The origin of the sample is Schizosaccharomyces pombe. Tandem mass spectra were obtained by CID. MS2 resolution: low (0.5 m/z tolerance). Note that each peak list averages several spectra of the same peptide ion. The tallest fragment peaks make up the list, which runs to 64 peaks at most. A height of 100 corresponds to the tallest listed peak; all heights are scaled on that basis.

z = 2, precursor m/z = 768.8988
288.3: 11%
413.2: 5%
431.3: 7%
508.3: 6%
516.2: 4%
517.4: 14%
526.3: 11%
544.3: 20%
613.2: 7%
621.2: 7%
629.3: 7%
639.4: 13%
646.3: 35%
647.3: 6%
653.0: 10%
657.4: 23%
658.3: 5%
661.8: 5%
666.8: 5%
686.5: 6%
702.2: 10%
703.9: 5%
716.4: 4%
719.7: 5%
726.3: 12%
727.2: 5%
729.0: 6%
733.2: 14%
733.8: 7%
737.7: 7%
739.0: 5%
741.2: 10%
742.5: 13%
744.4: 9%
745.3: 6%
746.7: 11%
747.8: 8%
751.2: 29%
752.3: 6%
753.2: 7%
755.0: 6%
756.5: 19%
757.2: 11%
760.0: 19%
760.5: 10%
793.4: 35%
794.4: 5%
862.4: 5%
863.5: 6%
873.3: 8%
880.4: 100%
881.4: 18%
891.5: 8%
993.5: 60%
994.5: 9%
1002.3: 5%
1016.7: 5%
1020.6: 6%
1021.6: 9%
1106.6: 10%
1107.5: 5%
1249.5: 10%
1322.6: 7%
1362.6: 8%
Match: ITSEIISFENDIR (prob. 99%)
Mods: none
Formula: C67H109N17O24
Source protein: V-type proton ATPase subunit C (vma5, Q9HDW6)
Taxon: Schizosaccharomyces pombe
Identified fragments: 288.3 -> y2, 413.2 -> b4-H2O, 431.3 -> b4, 517.4 -> y4, 526.3 -> b5-H2O, 544.3 -> b5, 639.4 -> b6-H2O, 646.3 -> y5, 647.3 -> y5 iso1, 653.0 -> y11-H2O++, 657.4 -> b6, 658.3 -> b6 iso1, 661.8 -> y11++, 716.4 -> a7, 744.4 -> b7, 760.0 -> precursor-H2O++, 793.4 -> y6, 794.4 -> y6 iso1, 862.4 -> y7-H2O, 880.4 -> y7, 881.4 -> y7 iso1, 891.5 -> b8, 993.5 -> y8, 994.5 -> y8 iso1, 1020.6 -> b9, 1106.6 -> y9, 1107.5 -> y9 iso1, 1249.5 -> b11, 1322.6 -> y11, 1362.6 -> b12